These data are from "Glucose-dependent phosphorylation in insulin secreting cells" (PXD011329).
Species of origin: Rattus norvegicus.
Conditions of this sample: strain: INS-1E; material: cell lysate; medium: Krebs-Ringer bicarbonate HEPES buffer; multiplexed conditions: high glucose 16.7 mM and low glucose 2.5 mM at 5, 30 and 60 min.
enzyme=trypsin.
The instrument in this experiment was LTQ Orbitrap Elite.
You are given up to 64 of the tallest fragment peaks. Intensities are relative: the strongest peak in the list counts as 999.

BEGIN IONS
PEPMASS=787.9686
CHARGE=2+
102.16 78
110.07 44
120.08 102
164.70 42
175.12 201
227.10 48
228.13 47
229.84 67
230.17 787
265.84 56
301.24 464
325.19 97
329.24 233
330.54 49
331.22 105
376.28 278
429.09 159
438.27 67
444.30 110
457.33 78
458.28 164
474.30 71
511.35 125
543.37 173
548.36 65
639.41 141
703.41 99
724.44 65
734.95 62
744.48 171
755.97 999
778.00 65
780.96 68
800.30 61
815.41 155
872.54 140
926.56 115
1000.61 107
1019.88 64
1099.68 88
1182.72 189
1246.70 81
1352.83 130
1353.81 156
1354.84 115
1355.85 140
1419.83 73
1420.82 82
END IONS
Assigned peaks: [(175.12, "y(1) +R"), (548.36, "y(4) +LIF"), (872.54, "y(7) +PIN"), (1000.61, "y(8) +Q"), (1099.68, "y(9) +V"), (1246.70, "y(10) +M[Oxidation]"), (329.24, "b(1) +[TMT6plex]-V"), (703.41, "b(4) +M[Oxidation]VQ"), (511.35, "b(3)-64"), (639.41, "b(4)-64"), (301.24, "a(1)"), (755.97, "prec-64(2+)"), (325.19, "internal VQP"), (438.27, "internal VQPI"), (120.08, "immonium F"), (230.17, "whole tag")]
Possible sequences:
1) [TMT6plex]-VM[Oxidation]VQPINLIFR, very high, 99%
Precursor error: +0.6 ppm
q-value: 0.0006
Precursor neutral mass: 1573.923 Da